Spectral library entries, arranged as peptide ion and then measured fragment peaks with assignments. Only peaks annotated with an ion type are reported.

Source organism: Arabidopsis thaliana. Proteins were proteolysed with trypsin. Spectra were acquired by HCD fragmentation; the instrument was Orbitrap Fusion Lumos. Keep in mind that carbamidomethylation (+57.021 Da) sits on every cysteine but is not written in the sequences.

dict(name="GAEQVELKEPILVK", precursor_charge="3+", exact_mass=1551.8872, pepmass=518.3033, mz=[712.923, 703.918, 639.892, 584.373, 569.404, 147.113, 648.402, 258.109, 246.182, 826.541, 240.098, 639.397, 698.445, 525.833, 1068.665, 359.266, 939.624, 339.167, 470.315, 534.838, 680.436, 1167.733, 130.086, 468.210, 229.119, 838.433, 173.092, 413.774, 357.178, 201.087, 200.140, 324.229, 285.205, 242.187, 201.124, 371.229, 228.134, 486.222], intensity=[100, 71, 70, 58, 55, 48, 45, 40, 36, 36, 35, 34, 34, 32, 32, 26, 25, 22, 22, 20, 18, 16, 16, 15, 15, 14, 13, 13, 12, 12, 11, 11, 10, 8, 7, 7, 7, 7], annotation=["y12++", "y12-H2O++", "y11-NH3++", "y10++", "y5", "y1", "y11++", "b3", "y2", "y7", "b3-H2O", "y11-H2O++", "y6", "y9-H2O++", "y9", "y3", "y8", "EQV-H2O internal", "y8++", "y9++", "y6-H2O", "y10", "y1-NH3", "b5-NH3", "VE internal", "b8-NH3", "AE-CO internal", "y7++", "EQV internal", "AE internal", "QV-CO internal", "PIL internal", "y5++", "LK internal", "VE-CO internal", "ELK internal", "QV internal", "EQVE internal"])
ID confidence: 0.99

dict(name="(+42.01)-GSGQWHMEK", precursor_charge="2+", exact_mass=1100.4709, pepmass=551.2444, mz=[129.102, 187.071, 147.112, 544.255, 730.339, 407.195, 258.145, 110.071, 501.727, 130.086, 159.091, 169.060, 276.155, 226.081, 915.412, 354.141], intensity=[100, 87, 64, 54, 48, 44, 40, 33, 33, 32, 32, 31, 29, 24, 22, 22], annotation=["y1-H2O", "b2", "y1", "y4", "y5", "y3", "y2-H2O", "imm. H", "y8++", "y1-NH3", "imm. W", "b2-H2O", "y2", "b3-H2O", "y7", "b4-H2O"])
ID confidence: 0.99

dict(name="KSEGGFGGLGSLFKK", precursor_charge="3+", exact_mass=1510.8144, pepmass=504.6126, mz=[679.416, 720.333, 129.102, 692.365, 340.211, 422.277, 622.394, 459.221, 906.542, 498.940, 275.208, 276.171, 147.113, 535.362, 702.322, 606.290, 792.500, 849.521, 453.775, 396.754, 584.330, 663.311, 332.159, 833.417, 661.404, 143.118, 258.145, 425.264, 240.135, 130.086, 311.701, 648.853, 405.214, 639.848, 890.437, 171.113, 360.670, 498.610, 262.119, 217.082], intensity=[100, 87, 42, 24, 21, 19, 18, 18, 17, 15, 15, 14, 14, 13, 12, 11, 10, 9, 9, 9, 9, 8, 8, 8, 8, 7, 7, 7, 7, 6, 6, 5, 5, 5, 5, 5, 5, 5, 4, 4], annotation=["y6", "b8", "y1-H2O", "y14++", "y6++", "y3", "y5", "b5", "y9", "precursor-NH3+++", "y2", "FK internal", "y1", "y4", "b8-H2O", "b6", "y7", "y8", "y9++", "y7++", "y12++", "b7", "b7++", "b9", "y6-H2O", "GL-CO internal", "LGS internal", "y8++", "LGS-H2O internal", "y1-NH3", "y5++", "y13++", "GSLF internal", "y13-H2O++", "b10", "GL internal", "b8++", "precursor-H2O+++", "GGF internal", "SE internal"])
ID confidence: 0.99

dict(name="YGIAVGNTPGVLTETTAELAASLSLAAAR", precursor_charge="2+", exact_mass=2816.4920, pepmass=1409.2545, mz=[1676.893, 405.214, 1446.801, 930.537, 1788.976, 1675.889, 334.176, 859.502, 788.465, 1575.847, 1445.795, 1043.623, 588.347, 388.229, 1345.752, 1244.703, 1173.668, 1243.702, 1574.840, 1172.666, 476.288, 1344.749, 776.396, 758.387, 658.326, 175.119, 317.193, 242.150, 504.281, 254.150, 273.120, 372.189, 341.219, 701.430, 246.156, 377.219, 221.092, 171.112, 1021.557, 501.314, 1029.545, 1013.057, 216.097, 367.235, 1945.055], intensity=[100, 62, 60, 56, 55, 53, 53, 48, 48, 45, 45, 43, 38, 36, 35, 34, 34, 33, 32, 30, 27, 26, 24, 24, 22, 22, 22, 21, 21, 19, 17, 16, 16, 16, 15, 15, 13, 13, 12, 12, 11, 11, 11, 10, 10], annotation=["y17 M+1", "b4", "y15 M+1", "y10", "y18", "y17", "b3", "y9", "y8", "y16 M+1", "y15", "y11", "y6", "y4", "y14 M+1", "y13 M+1", "y12 M+1", "y13", "y16", "y12", "a5", "y14", "b8", "b8-H2O", "b7-NH3", "y1", "y3", "GIA internal", "b5", "PGV internal", "GNT internal", "VGNT internal", "GIAV internal", "y7", "y2", "a4", "b2", "GI internal", "y21++", "y5", "b11", "y21-NH3++", "NT internal", "PGVL internal", "y20"])
ID confidence: 0.99